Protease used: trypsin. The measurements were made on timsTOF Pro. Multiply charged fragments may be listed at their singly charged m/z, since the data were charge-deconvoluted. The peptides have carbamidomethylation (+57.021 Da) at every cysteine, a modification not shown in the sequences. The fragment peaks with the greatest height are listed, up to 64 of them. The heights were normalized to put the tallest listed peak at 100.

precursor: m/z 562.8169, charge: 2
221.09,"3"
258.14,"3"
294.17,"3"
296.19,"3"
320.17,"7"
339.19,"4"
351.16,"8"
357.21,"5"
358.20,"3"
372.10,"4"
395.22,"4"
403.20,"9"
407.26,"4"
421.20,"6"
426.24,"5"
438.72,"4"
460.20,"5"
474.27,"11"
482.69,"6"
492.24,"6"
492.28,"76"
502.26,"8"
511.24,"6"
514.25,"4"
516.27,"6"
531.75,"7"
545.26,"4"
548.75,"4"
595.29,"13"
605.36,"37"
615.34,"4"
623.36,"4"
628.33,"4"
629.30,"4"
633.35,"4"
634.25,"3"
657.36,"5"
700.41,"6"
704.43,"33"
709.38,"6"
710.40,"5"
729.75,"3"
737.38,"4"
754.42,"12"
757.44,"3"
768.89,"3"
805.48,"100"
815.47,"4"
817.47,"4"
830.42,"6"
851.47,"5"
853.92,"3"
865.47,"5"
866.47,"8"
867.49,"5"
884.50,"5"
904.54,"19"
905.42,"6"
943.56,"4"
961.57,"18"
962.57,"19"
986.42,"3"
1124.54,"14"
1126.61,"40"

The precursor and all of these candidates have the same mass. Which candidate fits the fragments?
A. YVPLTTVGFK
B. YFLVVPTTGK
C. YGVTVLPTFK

C, i.e. YGVTVLPTFK. Matched b and y ions stand at 1 for A, 1 for B and 10 for C.

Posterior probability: 99%
Annotation: b2 (221.09) | y2 (294.17) | y3 (395.22) | b4-H2O (403.20) | b4 (421.20) | y4-H2O (474.27) | y4 (492.28) | b5-H2O (502.26) | y5 (605.36) | b6-H2O (615.34) | b6 (633.35) | y6 (704.43) | y7 (805.48) | y8 (904.54) | y9-H2O (943.56) | y9 (961.57) | y9 isotope (962.57)